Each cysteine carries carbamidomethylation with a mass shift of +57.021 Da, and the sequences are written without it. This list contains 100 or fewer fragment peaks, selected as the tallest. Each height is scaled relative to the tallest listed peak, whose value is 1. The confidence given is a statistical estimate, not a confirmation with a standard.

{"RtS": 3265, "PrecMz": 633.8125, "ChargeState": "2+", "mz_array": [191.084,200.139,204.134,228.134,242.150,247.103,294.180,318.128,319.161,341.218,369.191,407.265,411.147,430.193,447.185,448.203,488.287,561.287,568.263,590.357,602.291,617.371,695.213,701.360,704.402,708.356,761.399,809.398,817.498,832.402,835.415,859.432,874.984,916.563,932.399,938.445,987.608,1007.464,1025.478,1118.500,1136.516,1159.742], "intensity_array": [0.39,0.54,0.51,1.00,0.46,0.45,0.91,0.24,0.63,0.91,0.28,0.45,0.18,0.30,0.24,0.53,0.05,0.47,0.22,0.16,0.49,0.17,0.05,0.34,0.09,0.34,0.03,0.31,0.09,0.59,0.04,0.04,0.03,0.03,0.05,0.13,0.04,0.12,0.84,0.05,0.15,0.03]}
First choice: IQSETFLEDGK (0.90) or IQSETFIEDGK (0.05)
Precursor error: -2.8 ppm
Intensity explained: 40%
Bonds covered: 8 of 10
Measured neutral mass: 1265.610 Da
Order not fixed by the main ion series: I1-Q2, G10-K11
Fragment assignments (top candidate):
mz,ion
204.134,y2
319.161,y3
448.203,y4
561.287,y5
708.356,y6
809.398,y7
938.445,y8
1025.478,y9
242.150,b2
430.193,y4-H2O
1007.464,y9-H2O
1136.516,y10-NH3
568.263,y10-H2O²⁺
318.128,internal SET

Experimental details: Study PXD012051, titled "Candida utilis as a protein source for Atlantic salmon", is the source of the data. Sample organism: Salmo salar. Proteins were proteolysed with trypsin. The experiment used Q Exactive as its mass spectrometer.